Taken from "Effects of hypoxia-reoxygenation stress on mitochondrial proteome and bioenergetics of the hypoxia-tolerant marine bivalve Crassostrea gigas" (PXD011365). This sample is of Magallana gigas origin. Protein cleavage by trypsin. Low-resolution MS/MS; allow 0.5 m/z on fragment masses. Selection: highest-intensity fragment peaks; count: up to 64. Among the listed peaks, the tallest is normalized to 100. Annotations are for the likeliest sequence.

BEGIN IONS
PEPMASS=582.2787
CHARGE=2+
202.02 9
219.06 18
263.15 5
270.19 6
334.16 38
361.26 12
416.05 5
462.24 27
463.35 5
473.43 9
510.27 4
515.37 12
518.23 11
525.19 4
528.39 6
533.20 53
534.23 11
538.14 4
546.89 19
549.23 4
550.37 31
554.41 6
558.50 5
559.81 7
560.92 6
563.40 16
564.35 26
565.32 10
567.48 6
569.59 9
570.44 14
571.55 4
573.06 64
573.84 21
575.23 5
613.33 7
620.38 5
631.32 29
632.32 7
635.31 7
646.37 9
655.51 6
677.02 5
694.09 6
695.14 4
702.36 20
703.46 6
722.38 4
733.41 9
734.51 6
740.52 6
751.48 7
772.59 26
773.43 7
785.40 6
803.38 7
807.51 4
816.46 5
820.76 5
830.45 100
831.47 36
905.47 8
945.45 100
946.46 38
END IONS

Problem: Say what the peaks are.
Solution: 361.26 (y2+), 462.24 (y3+), 533.20 (y4+), 646.37 (y5+), 733.41 (y6+), 830.45 (y7+), 945.45 (y8+), 473.43 (y8++), 546.89 (y9++), 219.06 (b2+), 334.16 (b3+), 518.23 (b5+), 631.32 (b6+), 702.36 (b7+), 803.38 (b8+), 515.37 (y4-H2O+), 202.02 (b2-NH3+), 613.33 (b6-H2O+), 785.40 (b8-H2O+), 573.06 (prec-H2O++), 463.35 (y3+ iso1), 534.23 (y4+ iso1), 632.32 (b6+ iso1), 703.46 (b7+ iso1), 831.47 (y7+ iso1), 946.46 (y8+ iso1)

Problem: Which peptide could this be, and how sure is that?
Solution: AM(+15.99)DPSIATWR
Estimated confidence: 99%
Could also be: nothing close

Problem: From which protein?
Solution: Cadherin domain-containing protein (A0A8W8LX26), residues 1469 to 1478 (shared; other genes: 3).

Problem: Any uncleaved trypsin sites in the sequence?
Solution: No missed sites.

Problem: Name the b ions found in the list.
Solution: b2, b3, b5, b6, b7 and b8.